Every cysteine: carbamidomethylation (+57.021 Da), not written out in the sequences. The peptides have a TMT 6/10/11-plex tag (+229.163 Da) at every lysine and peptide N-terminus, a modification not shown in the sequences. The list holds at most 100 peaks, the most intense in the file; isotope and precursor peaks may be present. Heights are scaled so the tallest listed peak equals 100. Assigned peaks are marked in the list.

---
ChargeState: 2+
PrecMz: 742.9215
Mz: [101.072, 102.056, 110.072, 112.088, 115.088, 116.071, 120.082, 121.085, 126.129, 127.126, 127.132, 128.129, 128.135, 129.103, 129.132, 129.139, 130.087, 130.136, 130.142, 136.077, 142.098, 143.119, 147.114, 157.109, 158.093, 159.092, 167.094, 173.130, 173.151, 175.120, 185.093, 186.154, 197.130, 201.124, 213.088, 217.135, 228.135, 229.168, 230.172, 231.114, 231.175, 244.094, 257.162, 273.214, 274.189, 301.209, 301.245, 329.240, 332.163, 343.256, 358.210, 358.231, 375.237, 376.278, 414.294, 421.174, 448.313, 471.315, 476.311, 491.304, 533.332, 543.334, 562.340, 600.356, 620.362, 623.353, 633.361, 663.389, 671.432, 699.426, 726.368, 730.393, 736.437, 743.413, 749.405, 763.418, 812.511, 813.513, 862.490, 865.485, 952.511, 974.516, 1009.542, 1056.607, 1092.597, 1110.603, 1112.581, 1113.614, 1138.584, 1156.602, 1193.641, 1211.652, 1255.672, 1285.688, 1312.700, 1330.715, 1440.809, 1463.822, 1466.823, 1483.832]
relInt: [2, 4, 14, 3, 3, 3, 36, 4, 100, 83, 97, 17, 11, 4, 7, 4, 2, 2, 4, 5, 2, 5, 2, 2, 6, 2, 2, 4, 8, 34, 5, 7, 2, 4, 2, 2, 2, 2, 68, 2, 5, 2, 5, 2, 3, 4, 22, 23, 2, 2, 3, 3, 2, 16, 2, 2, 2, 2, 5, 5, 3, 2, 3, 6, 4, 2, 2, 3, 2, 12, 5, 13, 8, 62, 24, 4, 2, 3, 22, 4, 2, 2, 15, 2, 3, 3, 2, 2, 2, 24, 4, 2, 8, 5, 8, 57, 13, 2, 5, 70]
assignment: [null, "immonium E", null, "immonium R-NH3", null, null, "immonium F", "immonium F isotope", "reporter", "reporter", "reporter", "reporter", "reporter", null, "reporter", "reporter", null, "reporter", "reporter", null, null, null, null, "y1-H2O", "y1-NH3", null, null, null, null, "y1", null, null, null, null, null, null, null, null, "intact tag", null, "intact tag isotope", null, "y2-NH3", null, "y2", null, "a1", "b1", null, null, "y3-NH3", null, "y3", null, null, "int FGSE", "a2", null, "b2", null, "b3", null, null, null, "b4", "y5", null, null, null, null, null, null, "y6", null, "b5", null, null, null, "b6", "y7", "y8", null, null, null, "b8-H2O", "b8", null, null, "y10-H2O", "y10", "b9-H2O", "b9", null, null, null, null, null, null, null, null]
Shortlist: {"VFGSEIFTTVR": "99%"}
Formula: C66[13C]4H110N15[15N]O19
Backbone bonds with an ion: 9 of 10
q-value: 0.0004
Organism: Cupriavidus necator
Measured neutral mass: 1483.828 Da
Order taken from the database: F7-T8

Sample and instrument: The sample material stems from Cupriavidus necator H16. Cells lysed in urea or heated over a 30–100 °C gradient then lysed; tryptic digestion, TMT-10plex labelling for thermal profiling; nano-LC C18, 300 min gradient; Q Exactive positive mode, top-12 DDA HCD; MaxQuant search. Conditions of this sample: strain: H16; material: cells. The proteins underwent trypsin digestion. The experiment used Q Exactive as its mass spectrometer. These are deconvoluted peaks, so an ion of higher charge, the precursor included, can appear at its 1+ m/z.